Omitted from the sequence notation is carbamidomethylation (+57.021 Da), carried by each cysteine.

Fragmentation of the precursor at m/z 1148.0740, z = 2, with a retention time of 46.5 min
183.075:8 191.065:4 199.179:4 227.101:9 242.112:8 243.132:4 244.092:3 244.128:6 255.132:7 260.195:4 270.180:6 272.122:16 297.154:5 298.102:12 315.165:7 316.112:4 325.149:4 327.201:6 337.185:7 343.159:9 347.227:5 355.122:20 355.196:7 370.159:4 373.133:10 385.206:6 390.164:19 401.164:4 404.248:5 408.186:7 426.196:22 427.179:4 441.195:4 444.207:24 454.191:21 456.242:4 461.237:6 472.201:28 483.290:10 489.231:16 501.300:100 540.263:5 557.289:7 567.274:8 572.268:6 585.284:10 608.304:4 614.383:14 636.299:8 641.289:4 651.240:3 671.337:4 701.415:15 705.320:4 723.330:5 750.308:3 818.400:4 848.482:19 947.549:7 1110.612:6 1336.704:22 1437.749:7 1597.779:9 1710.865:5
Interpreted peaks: [(260.20, "y2 +LK"), (347.23, "y3 +S"), (404.25, "y4 +G"), (501.30, "y5 +P"), (614.38, "y6 +L"), (701.42, "y7 +S"), (848.48, "y8 +F"), (947.55, "y9 +V"), (1110.61, "y10 +Y"), (1336.70, "y12 +PE"), (1437.75, "y13 +T"), (1597.78, "y14 +C"), (1710.87, "y15 +I"), (316.11, "b3 +EAD"), (373.13, "b4 +G"), (472.20, "b5 +V"), (585.28, "b6 +I"), (483.29, "y5-H2O"), (183.08, "b2-H2O"), (298.10, "b3-H2O"), (355.12, "b4-H2O"), (454.19, "b5-H2O"), (567.27, "b6-H2O"), (444.21, "a5"), (557.29, "a6"), (227.10, "int. PE"), (242.11, "int. PGS"), (244.09, "int. ADG"), (270.18, "int. GVI"), (272.12, "int. DGV"), (343.16, "int. ADGV"), (355.20, "int. SLPG"), (385.21, "int. DGVI"), (390.16, "int. PEY"), (489.23, "int. PEYV"), (636.30, "int. PEYVF"), (723.33, "int. PEYVFS")]
Sequence: EADGVIICTPEYVFSLPGSLK, probability 99%
Precursor mass error: -7.4 ppm | Share of listed intensity explained: 77% | Cleavages seen: 16 of 20 | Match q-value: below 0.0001 | Protein's organism: Flavobacterium johnsoniae | Residues whose order the peaks leave open: E1-D3, P10-E11, L20-K21

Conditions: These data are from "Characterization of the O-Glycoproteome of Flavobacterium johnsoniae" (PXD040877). The sample originates from Flavobacterium johnsoniae UW101. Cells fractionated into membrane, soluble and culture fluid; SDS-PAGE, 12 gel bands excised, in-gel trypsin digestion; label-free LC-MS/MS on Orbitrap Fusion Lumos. Experimental condition: strain: UW101; material: soluble fraction; extract: SDS-PAGE gel bands, trypsin digest. Peptides were produced with trypsin as the protease. Measurements were performed with Orbitrap Fusion Lumos as the instrument.